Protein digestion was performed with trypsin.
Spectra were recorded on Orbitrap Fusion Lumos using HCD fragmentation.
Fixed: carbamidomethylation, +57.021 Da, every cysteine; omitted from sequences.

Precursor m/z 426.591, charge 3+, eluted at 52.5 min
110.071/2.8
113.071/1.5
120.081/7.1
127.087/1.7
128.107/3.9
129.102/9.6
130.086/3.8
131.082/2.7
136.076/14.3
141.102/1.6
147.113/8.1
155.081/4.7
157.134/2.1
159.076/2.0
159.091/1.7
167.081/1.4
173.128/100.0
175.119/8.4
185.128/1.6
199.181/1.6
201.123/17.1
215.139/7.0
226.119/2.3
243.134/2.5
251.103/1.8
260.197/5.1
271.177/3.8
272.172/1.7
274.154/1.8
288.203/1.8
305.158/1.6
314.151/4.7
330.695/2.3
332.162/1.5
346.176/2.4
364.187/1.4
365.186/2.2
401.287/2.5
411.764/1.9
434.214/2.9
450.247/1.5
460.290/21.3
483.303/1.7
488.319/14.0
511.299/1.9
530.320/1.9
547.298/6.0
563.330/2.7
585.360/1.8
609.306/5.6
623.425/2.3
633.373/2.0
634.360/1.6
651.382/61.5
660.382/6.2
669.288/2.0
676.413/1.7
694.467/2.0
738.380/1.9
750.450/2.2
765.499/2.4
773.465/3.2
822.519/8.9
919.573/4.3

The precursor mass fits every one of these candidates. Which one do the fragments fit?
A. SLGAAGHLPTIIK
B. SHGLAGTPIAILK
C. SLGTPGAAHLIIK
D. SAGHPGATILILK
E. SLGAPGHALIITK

C

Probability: 99%
Annotated peaks:
110.071	immonium H
127.087	PG-CO internal
129.102	y1-H2O
130.086	y1-NH3
131.082	GT-CO internal
147.113	y1
155.081	PG internal
159.076	GT internal
173.128	a2
201.123	b2
226.119	PGA internal
260.197	y2
411.764	y8^2+
434.214	PGAAH internal
460.290	y9^2+
530.320	y11-H2O^2+
547.298	PGAAHL internal
623.425	y5
694.467	y6
765.499	y7
822.519	y8
919.573	y9